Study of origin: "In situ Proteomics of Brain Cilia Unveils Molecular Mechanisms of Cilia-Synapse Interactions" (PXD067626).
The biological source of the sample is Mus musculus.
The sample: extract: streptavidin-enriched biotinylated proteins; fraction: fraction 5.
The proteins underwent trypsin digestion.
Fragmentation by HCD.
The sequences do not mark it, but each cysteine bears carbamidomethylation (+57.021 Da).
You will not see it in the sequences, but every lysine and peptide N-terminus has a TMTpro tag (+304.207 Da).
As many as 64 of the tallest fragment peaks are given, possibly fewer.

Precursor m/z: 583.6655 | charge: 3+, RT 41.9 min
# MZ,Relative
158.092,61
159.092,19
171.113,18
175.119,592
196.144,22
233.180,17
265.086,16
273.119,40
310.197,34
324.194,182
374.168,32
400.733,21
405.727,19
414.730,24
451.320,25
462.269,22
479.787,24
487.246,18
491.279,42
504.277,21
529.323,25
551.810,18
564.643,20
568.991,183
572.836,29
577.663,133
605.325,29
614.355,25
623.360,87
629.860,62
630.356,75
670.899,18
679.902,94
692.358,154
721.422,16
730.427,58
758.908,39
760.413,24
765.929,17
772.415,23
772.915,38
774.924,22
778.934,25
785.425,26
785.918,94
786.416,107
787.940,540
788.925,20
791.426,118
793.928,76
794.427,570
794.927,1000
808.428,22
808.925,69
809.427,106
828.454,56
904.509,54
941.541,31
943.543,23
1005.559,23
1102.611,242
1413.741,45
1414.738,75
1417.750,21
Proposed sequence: GERPTLVSTLTDR [confident, 99%]
Calculated monoisotopic mass: 1747.9753 Da
Matched intensity: 51%
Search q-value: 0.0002
Precursor neutral mass: 1747.975 Da
Order not shown by the fragments: G1-E2
Annotated peaks: y1 +R at 175.119; y4 +LTD at 504.277; y5 +T at 605.325; y6 +S at 692.358; y7 +V at 791.426; y8 +L at 904.509; y9 +T at 1005.559; y10 +P at 1102.611; y10^2+ at 551.810; y11^2+ +R at 629.860; b2 +GE at 491.279; b3^2+ +R at 324.194; b6^2+ +PTL at 479.787; b7^2+ +V at 529.323; b8^2+ +S at 572.836; b9^2+ +T at 623.360; b10^2+ +L at 679.902; b11^2+ +T at 730.427; b12^2+ +D at 787.940; y1-17 at 158.092; y2-17 at 273.119; y3-17 at 374.168; y4-17 at 487.246; b3-17 at 630.356; b5-17 at 828.454; b5-17^2+ at 414.730; b6-17 at 941.541; b9-18^2+ at 614.355; b10-18^2+ at 670.899; b11-18^2+ at 721.422; b12-18^2+ at 778.934; prec-18^3+ at 577.663